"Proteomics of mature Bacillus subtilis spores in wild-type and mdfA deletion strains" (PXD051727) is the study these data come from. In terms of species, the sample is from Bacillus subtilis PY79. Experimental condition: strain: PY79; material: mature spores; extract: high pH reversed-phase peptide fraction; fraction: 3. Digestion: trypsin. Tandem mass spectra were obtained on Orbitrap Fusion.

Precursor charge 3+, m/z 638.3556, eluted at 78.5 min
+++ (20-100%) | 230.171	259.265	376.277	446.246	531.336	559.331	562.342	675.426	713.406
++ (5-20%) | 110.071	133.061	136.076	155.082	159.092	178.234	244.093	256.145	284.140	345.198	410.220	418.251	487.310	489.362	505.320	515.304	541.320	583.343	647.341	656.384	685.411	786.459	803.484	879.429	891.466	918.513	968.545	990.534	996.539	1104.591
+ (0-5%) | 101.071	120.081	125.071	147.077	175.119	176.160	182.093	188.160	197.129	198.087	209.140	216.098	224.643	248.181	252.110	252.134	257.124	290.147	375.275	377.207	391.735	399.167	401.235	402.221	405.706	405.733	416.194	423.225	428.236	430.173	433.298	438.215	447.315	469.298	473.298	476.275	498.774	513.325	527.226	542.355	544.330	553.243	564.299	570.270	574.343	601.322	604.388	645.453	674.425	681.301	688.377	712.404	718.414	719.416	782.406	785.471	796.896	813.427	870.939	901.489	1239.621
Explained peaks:
376.277 y1 +K[+229.1629]
505.320 y2 +E
562.342 y3 +G
675.426 y4 +I
803.484 y5 +Q
345.198 b1 +[+229.1629]-D
446.246 b2 +T
559.331 b3 +L
656.384 b4 +P
713.406 b5 +G
996.539 b7 +PW
487.310 y2-H2O
544.330 y3-H2O
785.471 y5-H2O
786.459 y5-NH3
428.236 b2-H2O
541.320 b3-H2O
418.251 a2
531.336 a3
685.411 a5
968.545 a7
155.082 int. PG
252.134 int. PGP
256.145 int. PW-CO
284.140 int. PW
438.215 int. PGPW
101.071 immonium Q
159.092 immonium W
230.171 tag ion
Candidates, best first: {"[+229.1629]-DTLPGPWNQIGEK[+229.1629]": "99%"}
Monoisotopic mass: 1912.0460 Da; Precursor error: -0.5 ppm; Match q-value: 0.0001; Observed mass: 1912.045 Da